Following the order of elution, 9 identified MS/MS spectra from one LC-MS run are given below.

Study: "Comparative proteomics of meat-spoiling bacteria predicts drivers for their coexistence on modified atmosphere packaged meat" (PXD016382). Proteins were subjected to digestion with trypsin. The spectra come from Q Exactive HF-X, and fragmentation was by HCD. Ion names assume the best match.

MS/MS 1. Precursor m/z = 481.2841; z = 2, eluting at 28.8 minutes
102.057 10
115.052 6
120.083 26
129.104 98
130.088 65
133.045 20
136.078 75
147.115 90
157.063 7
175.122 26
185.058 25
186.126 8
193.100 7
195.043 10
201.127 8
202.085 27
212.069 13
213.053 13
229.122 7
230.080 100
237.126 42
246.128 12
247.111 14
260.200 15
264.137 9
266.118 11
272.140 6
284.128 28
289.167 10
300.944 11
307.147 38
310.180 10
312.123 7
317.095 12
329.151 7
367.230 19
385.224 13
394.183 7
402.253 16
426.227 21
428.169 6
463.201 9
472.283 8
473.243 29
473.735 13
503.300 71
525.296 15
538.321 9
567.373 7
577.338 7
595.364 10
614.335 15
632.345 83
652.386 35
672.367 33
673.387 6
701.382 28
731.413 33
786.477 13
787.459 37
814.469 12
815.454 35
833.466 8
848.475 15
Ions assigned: 147.115 [y1], 310.180 [y2], 577.338 [y5], 367.230 [y6^2+], 848.475 [y7], 229.122 [b2], 385.224 [b3], 595.364 [b5], 652.386 [b6], 815.454 [b7], 129.104 [y1-H2O], 130.088 [y1-NH3], 201.127 [a2], 567.373 [a5], 787.459 [a7], 472.283 [parent-H2O^2+], 136.078 [immonium Y]
Leading candidate: IDRPIGYK
Reliability: confident
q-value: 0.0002 | Organism: Carnobacterium maltaromaticum | Neutral mass: 960.554 Da | Residues whose order the peaks leave open: P4-I5

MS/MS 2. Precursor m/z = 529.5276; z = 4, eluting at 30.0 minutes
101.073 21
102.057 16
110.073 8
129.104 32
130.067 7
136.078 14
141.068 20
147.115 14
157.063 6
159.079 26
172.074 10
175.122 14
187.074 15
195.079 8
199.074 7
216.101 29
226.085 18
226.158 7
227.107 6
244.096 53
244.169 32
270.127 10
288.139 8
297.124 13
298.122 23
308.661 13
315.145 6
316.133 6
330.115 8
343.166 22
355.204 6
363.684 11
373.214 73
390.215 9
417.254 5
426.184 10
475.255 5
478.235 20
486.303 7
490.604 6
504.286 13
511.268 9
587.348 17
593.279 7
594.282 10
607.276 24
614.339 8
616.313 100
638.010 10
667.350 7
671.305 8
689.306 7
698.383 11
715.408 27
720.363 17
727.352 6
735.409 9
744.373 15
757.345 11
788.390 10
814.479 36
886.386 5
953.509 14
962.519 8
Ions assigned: 147.115 [y1], 244.169 [y2], 373.214 [y3], 486.303 [y4], 962.519 [y8], 614.339 [y10^2+], 735.409 [y12^2+], 490.604 [y12^3+], 187.074 [b2], 129.104 [y1-H2O], 226.158 [y2-H2O], 355.204 [y3-H2O], 297.124 [b3-H2O], 159.079 [a2], 101.073 [immonium Q], 102.057 [immonium E], 110.073 [immonium H]
Leading candidate: GEQM[+15.9949]AILEHKPNHQLEPK
Reliability: probable
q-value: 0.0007 | Organism: Carnobacterium maltaromaticum | Neutral mass: 2114.081 Da | Residues whose order the peaks leave open: G1-E2, Q3-I6, L7-E8, H9-K10, P11-Q14
Apparently also in the isolation window: NEVQTIPEK [z=2] - 244.096 [b2], 343.166 [b3], 587.348 [y5], 715.408 [y6], 814.479 [y7]

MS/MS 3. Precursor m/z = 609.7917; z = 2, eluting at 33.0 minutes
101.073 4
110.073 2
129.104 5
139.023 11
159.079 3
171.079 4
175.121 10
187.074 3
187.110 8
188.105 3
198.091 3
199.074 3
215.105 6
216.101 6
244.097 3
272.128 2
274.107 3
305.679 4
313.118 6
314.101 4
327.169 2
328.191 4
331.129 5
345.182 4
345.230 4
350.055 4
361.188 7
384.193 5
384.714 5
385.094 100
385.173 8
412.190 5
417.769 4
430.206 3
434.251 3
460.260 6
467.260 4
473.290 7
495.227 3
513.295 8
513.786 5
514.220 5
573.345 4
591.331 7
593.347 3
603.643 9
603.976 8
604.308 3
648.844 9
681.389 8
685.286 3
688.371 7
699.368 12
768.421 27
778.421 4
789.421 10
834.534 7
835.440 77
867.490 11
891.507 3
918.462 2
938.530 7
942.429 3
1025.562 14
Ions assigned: 175.121 [y1], 361.188 [y3], 460.260 [y4], 573.345 [y5], 688.371 [y6], 789.421 [y7], 918.462 [y8], 187.074 [b2], 159.079 [a2]
Leading candidate: ADNETDIVGER
Reliability: probable
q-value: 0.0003 | Organism: Carnobacterium maltaromaticum | Neutral mass: 1217.569 Da | Residues whose order the peaks leave open: A1-D2, G9-E10

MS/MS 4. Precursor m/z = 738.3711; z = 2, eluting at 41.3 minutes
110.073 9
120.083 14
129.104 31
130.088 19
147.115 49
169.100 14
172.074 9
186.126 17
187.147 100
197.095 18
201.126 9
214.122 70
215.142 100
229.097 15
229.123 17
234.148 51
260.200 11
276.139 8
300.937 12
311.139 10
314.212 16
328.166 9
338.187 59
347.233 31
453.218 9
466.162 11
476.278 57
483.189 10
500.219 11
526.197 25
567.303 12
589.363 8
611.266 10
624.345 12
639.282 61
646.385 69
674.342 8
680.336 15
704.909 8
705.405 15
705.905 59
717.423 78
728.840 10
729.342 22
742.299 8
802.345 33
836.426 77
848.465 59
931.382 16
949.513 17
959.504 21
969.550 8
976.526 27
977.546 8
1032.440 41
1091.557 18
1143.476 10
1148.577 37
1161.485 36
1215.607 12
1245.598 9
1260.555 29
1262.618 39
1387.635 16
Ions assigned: 147.115 [y1], 234.148 [y2], 347.233 [y3], 476.278 [y4], 589.363 [y5], 646.385 [y6], 717.423 [y7], 848.465 [y8], 976.526 [y9], 1091.557 [y10], 1148.577 [y11], 1262.618 [y12], 214.122 [b2], 328.166 [b3], 500.219 [b5], 129.104 [y1-H2O], 130.088 [y1-NH3], 959.504 [y9-NH3], 1245.598 [y12-NH3], 197.095 [b2-NH3], 311.139 [b3-NH3], 483.189 [b5-NH3], 742.299 [b7-NH3], 186.126 [a2], 172.074 [NG internal], 201.126 [LS internal], 229.097 [NN internal]
Leading candidate: VNNGDQMAGIELSK
Reliability: confident
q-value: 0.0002 | Organism: Carnobacterium maltaromaticum | Neutral mass: 1474.728 Da | Residues whose order the peaks leave open: V1-N2

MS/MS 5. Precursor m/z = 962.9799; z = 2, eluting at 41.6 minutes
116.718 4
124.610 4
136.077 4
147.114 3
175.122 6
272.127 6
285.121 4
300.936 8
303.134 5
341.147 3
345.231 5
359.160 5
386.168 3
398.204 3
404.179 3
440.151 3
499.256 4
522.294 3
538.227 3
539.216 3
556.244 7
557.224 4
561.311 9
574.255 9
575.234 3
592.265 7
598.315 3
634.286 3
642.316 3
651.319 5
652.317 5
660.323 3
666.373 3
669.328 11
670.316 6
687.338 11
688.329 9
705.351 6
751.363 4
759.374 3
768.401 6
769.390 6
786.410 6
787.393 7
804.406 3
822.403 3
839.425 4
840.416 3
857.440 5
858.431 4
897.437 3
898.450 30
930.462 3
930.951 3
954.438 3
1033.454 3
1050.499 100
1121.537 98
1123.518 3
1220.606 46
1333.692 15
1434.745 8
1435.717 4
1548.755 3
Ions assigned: 175.122 [y1], 345.231 [y3], 561.311 [y5], 1050.499 [y9], 1121.537 [y10], 1220.606 [y11], 1333.692 [y12], 1434.745 [y13], 592.265 [b6], 705.351 [b7], 272.127 [b3-H2O], 359.160 [b4-H2O], 574.255 [b6-H2O], 575.234 [b6-NH3], 687.338 [b7-H2O], 688.329 [b7-NH3], 786.410 [b8-H2O], 787.393 [b8-NH3], 857.440 [b9-H2O], 858.431 [b9-NH3], 285.121 [TSN-H2O internal], 303.134 [TSN internal], 404.179 [TTSN internal], 136.077 [immonium Y]
Leading candidate: STTSNTLVAPYNDSEAVR
Reliability: probable
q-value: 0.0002 | Organism: Carnobacterium maltaromaticum | Neutral mass: 1923.945 Da | Residues whose order the peaks leave open: S1-N5, P10-D13, S14-E15, A16-V17

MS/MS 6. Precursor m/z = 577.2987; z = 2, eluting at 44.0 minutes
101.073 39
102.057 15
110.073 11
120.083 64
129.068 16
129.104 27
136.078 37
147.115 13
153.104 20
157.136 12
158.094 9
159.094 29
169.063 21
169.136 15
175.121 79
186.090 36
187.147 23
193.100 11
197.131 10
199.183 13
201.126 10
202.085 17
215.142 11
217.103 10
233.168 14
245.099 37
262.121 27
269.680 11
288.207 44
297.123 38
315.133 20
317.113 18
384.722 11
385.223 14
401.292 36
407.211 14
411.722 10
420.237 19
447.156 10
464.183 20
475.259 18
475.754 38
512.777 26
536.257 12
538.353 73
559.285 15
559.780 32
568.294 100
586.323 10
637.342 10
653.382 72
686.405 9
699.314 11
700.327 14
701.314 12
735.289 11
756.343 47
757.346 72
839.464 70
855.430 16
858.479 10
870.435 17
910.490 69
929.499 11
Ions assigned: 175.121 [y1], 288.207 [y2], 401.292 [y3], 538.353 [y4], 269.680 [y4^2+], 653.382 [y5], 839.464 [y6], 420.237 [y6^2+], 512.777 [y8^2+], 315.133 [b3], 158.094 [y1-NH3], 411.722 [y6-NH3^2+], 475.259 [y7-H2O^2+], 475.754 [y7-NH3^2+], 169.063 [b2-H2O], 297.123 [b3-H2O], 735.289 [b6-H2O], 102.057 [a1], 568.294 [parent-H2O^2+], 186.090 [GQ internal], 101.073 [immonium Q], 110.073 [immonium H], 159.094 [immonium W]
Leading candidate: EGQWDHLLR
Reliability: confident
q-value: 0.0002 | Organism: Carnobacterium maltaromaticum | Neutral mass: 1152.583 Da | Residues whose order the peaks leave open: G2-Q3
Apparently also in the isolation window: TLKDAGVTAIGYETMR [z=3] - 215.142 [b2], 407.211 [y3], 536.257 [y4], 586.323 [b6], 756.343 [y6]

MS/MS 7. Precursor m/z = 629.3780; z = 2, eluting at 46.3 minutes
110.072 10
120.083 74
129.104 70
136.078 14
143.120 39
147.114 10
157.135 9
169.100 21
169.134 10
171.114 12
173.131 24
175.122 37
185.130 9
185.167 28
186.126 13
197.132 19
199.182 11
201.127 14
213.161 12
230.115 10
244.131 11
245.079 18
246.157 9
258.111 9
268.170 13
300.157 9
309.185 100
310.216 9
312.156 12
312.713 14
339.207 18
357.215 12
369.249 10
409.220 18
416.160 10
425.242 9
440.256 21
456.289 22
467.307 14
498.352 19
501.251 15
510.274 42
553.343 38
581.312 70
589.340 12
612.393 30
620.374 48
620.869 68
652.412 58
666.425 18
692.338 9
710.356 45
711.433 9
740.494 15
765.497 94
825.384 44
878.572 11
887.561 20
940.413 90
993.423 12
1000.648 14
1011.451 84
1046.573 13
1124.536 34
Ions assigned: 175.122 [y1], 498.352 [y4], 612.393 [y5], 740.494 [y6], 887.561 [y7], 1000.648 [y8], 258.111 [b2], 230.115 [a2], 620.374 [parent-H2O^2+], 620.869 [parent-NH3^2+], 120.083 [immonium F]
Leading candidate: QELFKNPILR
Reliability: probable
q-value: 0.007 | Organism: Carnobacterium maltaromaticum | Neutral mass: 1256.741 Da | Residues whose order the peaks leave open: Q1-E2, P7-L9
Apparently also in the isolation window: VIKDPVILADDEATYAR [z=3] - 456.289 [b4], 510.274 [y4], 553.343 [b5], 581.312 [y5], 652.412 [b6], 710.356 [y6], 765.497 [b7], 825.384 [y7], 940.413 [y8], 1011.451 [y9], 1124.536 [y10]

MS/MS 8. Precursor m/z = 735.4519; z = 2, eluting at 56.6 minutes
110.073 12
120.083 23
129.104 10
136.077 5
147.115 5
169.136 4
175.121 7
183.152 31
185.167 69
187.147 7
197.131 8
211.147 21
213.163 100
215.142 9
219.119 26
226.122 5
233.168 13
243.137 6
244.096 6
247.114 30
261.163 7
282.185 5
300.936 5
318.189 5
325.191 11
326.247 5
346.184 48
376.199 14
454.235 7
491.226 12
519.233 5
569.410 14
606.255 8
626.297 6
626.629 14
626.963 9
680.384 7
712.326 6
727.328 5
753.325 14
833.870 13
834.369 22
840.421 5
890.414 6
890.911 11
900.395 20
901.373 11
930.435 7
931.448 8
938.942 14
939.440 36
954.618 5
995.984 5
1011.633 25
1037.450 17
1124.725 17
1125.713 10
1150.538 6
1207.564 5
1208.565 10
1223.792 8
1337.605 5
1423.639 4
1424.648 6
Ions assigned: 147.115 [y1], 569.410 [y5], 954.618 [y10], 1011.633 [y11], 1124.725 [y12], 1223.792 [y13], 247.114 [b2], 346.184 [b3], 129.104 [y1-H2O], 282.185 [b3-CH4SO], 219.119 [a2], 318.189 [a3]
Leading candidate: M[+15.9949]VVIGGGTGLPVILK
Reliability: probable
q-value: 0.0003 | Organism: Carnobacterium maltaromaticum | Neutral mass: 1468.889 Da | Residues whose order the peaks leave open: M1-V2, G6-L10, P11-L14
Apparently also in the isolation window: IVIPLNESGEIHFFDDNSR [z=3] - 175.121 [y1], 213.163 [b2], 326.247 [b3], 376.199 [y3], 491.226 [y4], 606.255 [y5], 753.325 [y6], 900.395 [y7], 1150.538 [y9], 1423.639 [y12]

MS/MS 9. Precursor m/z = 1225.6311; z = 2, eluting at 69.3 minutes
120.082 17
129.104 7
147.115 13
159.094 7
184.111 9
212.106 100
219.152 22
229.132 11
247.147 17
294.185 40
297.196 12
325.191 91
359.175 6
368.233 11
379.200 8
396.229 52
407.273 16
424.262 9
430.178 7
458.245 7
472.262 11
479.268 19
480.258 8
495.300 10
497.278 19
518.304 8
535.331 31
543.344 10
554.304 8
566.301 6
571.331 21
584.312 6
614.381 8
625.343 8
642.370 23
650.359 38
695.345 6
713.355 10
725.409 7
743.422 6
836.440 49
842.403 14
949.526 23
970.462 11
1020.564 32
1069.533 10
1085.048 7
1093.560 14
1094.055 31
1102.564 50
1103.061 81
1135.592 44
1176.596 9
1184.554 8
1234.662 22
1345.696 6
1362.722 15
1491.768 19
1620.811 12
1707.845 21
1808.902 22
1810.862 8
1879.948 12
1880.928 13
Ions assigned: 147.115 [y1], 294.185 [y2], 407.273 [y3], 535.331 [y4], 650.359 [y5], 836.440 [y6], 949.526 [y7], 1020.564 [y8], 1135.592 [y9], 1234.662 [y10], 1362.722 [y11], 1491.768 [y12], 1620.811 [y13], 1707.845 [y14], 1808.902 [y15], 1102.564 [y19^2+], 247.147 [b2], 458.245 [b4], 571.331 [b5], 642.370 [b6], 743.422 [b7], 129.104 [y1-H2O], 518.304 [y4-NH3], 1345.696 [y11-NH3], 1093.560 [y19-H2O^2+], 1094.055 [y19-NH3^2+], 554.304 [b5-NH3], 625.343 [b6-NH3], 725.409 [b7-H2O], 219.152 [a2], 184.111 [PN-CO internal], 212.106 [PN internal], 325.191 [PNL internal], 359.175 [FPN internal], 396.229 [PNLA internal], 430.178 [WDQ internal], 472.262 [FPNL internal], 497.278 [PNLAT internal], 584.312 [PNLATS internal], 120.082 [immonium F], 159.094 [immonium W], 1103.061 [y19^2+ iso1]
Leading candidate: VFPNLATSEEQVDALWDQIFK
Reliability: confident
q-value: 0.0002 | Organism: Carnobacterium maltaromaticum | Neutral mass: 2449.248 Da | Residues whose order the peaks leave open: V1-F2, P3-N4